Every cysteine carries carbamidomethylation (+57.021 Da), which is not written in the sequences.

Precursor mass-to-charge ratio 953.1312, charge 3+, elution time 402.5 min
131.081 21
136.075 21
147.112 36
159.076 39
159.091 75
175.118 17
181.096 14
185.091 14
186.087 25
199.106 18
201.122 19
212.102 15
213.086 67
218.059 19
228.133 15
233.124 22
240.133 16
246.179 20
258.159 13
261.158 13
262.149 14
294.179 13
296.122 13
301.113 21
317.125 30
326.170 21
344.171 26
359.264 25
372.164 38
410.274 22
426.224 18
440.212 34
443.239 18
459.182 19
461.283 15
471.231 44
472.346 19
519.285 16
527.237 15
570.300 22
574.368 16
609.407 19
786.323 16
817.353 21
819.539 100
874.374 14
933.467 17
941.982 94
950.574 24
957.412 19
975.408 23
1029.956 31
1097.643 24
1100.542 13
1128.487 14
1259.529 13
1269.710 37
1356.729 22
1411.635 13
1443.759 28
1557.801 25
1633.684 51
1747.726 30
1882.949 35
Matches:
  SAGQDSLCGVPDINSSGDFMPLHIIVK, probability 0.99
Mods: only the fixed ones | Chemical formula: C123H197N33O41S2 | Calculated monoisotopic mass: 2856.3786 Da | Explained intensity: 59% | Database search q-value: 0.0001 | Protein: Gasdermin pore forming domain-containing protein (TRIADDRAFT_52857, B3RMM6) | Residues: 12-38 | Neutral mass: 2856.372 Da | Order not shown by the fragments: S1-A2, G3-D5, S6-V10, P11-I13, G17-D18, P21-L22
Peak labels: a2+ = 131.081, y1+ = 147.112, b2+ = 159.076, internal PD-CO = 185.091, internal GQ = 186.087, internal SL = 201.122, internal PD = 213.086, internal CG = 218.059, internal IN = 228.133, y2+ = 246.179, internal GQD = 301.113, internal CGV = 317.125, internal PDI = 326.170, y3+ = 359.264, y7++ = 410.274, internal PDIN = 440.212, b5+ = 459.182, internal PLHI = 461.283, y4+ = 472.346, internal PLHII = 574.368, y5+ = 609.407, y7+ = 819.539, y17-NH3++ = 933.467, y17++ = 941.982, y8+ = 950.574, b10-H2O+ = 957.412, b10+ = 975.408, y9+ = 1097.643, y11+ = 1269.710, y12+ = 1356.729, y13+ = 1443.759, y14+ = 1557.801, y17+ = 1882.949

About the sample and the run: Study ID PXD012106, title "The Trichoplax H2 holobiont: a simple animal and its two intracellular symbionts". Biological source: Trichoplax sp. H2. Recorded for this sample: material: whole animals. Digestion protease: trypsin. MS/MS on Q Exactive, fragmentation by HCD.